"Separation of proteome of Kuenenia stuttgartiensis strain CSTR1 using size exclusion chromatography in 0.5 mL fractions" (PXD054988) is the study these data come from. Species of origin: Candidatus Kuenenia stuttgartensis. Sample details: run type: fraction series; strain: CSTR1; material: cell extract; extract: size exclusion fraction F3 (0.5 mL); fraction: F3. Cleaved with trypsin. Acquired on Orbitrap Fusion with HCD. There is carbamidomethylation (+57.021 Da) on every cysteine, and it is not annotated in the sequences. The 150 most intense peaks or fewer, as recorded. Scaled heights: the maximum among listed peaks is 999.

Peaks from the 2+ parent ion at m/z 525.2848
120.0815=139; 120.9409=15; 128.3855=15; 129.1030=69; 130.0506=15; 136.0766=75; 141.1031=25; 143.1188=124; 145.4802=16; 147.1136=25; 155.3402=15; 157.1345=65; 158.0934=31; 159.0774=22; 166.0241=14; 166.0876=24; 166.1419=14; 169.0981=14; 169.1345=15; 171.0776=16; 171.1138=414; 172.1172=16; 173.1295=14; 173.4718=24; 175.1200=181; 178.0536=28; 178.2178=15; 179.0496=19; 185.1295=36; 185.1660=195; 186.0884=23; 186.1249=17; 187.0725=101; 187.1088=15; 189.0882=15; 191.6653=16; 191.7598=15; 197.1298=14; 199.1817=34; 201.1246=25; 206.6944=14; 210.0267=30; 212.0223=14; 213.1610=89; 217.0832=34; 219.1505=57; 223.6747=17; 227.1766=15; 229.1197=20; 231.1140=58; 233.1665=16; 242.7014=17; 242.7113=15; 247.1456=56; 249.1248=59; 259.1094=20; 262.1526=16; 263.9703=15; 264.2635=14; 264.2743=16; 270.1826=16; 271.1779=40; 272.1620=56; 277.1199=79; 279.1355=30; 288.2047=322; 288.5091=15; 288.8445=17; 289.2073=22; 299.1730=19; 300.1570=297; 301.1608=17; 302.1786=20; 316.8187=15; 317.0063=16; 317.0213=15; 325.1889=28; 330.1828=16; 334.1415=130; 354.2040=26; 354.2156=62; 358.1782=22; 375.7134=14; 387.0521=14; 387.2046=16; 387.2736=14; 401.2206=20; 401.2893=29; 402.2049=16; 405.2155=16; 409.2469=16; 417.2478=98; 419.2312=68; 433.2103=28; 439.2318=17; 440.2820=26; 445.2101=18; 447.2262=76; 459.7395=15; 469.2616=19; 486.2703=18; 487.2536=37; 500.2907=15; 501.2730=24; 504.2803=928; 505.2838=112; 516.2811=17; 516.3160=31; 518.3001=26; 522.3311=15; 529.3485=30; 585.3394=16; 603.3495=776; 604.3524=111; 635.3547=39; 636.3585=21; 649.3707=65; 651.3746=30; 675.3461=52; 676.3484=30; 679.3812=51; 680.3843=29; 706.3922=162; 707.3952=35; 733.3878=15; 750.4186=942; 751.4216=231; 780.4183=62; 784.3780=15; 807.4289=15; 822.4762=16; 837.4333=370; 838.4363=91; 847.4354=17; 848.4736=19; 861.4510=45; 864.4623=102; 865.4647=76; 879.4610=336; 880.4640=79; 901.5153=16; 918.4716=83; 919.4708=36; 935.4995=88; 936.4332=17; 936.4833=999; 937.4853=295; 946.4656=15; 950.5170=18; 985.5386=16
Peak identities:
y(1) 175.12
y(2) 288.20
y(3) 417.25
y(4) 504.28
y(5) 603.35
y(5)²⁺ 302.18
y(6) 750.42
y(6)²⁺ 375.71
y(7) 879.46
y(8) 936.48
b(2) 171.11
b(3) 300.16
b(4) 447.23
y(1)-NH3 158.09
y(2)-NH3 271.18
y(4)-H2O 486.27
y(4)-NH3 487.25
y(5)-H2O 585.34
y(6)-NH3 733.39
y(7)-H2O 861.45
y(8)-H2O 918.47
y(8)-H2O²⁺ 459.74
a(2) 143.12
a(3) 272.16
a(4) 419.23
precursor-H2O²⁺ 516.28
internal-GE-CO 159.08
internal-VS-H2O 169.10
internal-GE 187.07
internal-VS 187.11
internal-SE-CO 189.09
internal-SE 217.08
internal-FV-CO 219.15
internal-FV 247.15
internal-EF-CO 249.12
internal-EF-H2O 259.11
internal-EF 277.12
internal-GEF 334.14
internal-GEFV 433.21
immonium F 120.08
b(2) M+1 172.12
y(2) M+1 289.21
b(3) M+1 301.16
y(4) M+1 505.28
y(5) M+1 604.35
y(6) M+1 751.42
y(7) M+1 880.46
y(8)-H2O M+1 919.47
y(8) M+1 937.49
Potential peptides: {"LGEFVSEIR": "near certain, 99%"}
Modified residues: none
Share of listed intensity explained: 69%
Backbone bonds with an ion: 8 of 8
From protein: Membrane protein YdgH (ydgH, Q1Q069)
Organism: Kuenenia stuttgartiensis
Precursor neutral mass: 1048.555 Da
Residues the ladder does not order: none